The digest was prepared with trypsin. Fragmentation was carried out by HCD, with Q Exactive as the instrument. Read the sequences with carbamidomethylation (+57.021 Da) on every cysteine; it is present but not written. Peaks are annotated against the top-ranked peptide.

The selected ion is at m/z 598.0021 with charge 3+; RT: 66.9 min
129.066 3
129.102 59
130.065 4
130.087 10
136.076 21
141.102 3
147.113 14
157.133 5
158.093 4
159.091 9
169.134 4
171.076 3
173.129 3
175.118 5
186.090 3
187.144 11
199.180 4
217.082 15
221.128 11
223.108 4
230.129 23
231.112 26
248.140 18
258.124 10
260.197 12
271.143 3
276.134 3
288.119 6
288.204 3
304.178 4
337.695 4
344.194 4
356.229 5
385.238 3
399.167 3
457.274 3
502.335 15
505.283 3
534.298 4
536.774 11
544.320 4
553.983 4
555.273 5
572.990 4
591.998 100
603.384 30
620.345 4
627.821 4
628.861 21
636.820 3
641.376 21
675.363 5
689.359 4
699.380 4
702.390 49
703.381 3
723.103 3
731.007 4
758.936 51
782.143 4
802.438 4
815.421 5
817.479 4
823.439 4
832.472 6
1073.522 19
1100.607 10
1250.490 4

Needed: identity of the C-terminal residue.
Lysine, i.e. K.

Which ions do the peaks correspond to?
147.113  y1+ +K
260.197  y2+ +L
502.335  y3+ +K[GG]
603.384  y4+ +T
817.479  y6+ +DV
1100.607  y8+ +PW
628.861  y9++ +R
702.390  y10++ +F
758.936  y11++ +L
832.472  y12++ +F
276.134  b2+ +QF
823.439  b12++
129.102  y1-H2O+
130.087  y1-NH3+
620.345  y9-NH3++
258.124  b2-H2O+
675.363  b5-NH3+
337.695  b5-H2O++
1073.522  b8-NH3+
536.774  b8-H2O++
248.140  a2+
591.998  precursor-H2O+++
304.178  internal-FR
344.194  internal-TK[GG]
356.229  internal-K[GG]L
399.167  internal-PWD
457.274  internal-TK[GG]L
159.091  imm(W)

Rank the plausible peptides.
1. QFLFRPWDVTK[GG]LK, 0.99

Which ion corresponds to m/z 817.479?
For m/z 817.479, the assignment is y6+: the last 6 residues (DVTKLK), charge 1+.

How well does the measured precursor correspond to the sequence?
Since the calculated m/z is 598.0017, the error works out to +0.7 ppm.

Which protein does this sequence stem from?
Ubiquitin-like modifier-activating enzyme 1 (Uba1, Q02053), residues 516 to 528.

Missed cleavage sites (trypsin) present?
The peptide contains none.